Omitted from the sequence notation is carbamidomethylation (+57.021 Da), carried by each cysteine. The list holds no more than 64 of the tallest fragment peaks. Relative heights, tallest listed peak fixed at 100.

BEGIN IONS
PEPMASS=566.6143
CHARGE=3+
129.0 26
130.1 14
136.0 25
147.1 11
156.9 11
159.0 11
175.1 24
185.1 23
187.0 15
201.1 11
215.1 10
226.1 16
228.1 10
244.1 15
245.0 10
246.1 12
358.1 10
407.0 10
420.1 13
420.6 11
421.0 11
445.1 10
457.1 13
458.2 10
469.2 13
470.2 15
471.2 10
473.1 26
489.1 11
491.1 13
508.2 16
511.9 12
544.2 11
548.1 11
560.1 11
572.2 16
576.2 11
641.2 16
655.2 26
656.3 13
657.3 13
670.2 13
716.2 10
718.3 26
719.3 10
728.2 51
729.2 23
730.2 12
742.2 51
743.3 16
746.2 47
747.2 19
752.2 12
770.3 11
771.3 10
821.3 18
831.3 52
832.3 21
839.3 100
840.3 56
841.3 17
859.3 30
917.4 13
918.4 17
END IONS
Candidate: RDNSVSSLPSFTTMR [0.99]
Formula: C70H116N22O25S; Error: +0.5 ppm; Matched intensity: 53%; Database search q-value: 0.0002; Organism: Trichodesmium erythraeum; Neutral mass: 1696.821 Da
Fragment matches: 175.1 -> y1; 407.0 -> y3; 508.2 -> y4; 655.2 -> y5; 742.2 -> y6; 839.3 -> y7; 420.1 -> y7++; 473.1 -> b4; 572.2 -> b5; 746.2 -> b7; 859.3 -> b8; 491.1 -> y4-NH3; 641.2 -> b6-H2O; 728.2 -> b7-H2O; 129.0 -> a1; 244.1 -> a2; 358.1 -> a3; 445.1 -> a4; 544.2 -> a5; 656.3 -> y5 isotope; 729.2 -> b7-H2O isotope; 743.3 -> y6 isotope; 747.2 -> b7 isotope; 840.3 -> y7 isotope

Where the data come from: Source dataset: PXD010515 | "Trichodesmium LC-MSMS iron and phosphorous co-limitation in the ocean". This one is from Trichodesmium erythraeum IMS101. Sample details: strain: IMS101. Proteins were proteolysed with trypsin. Spectra from Orbitrap Fusion. Fragment m/z values are accurate only to about 0.5.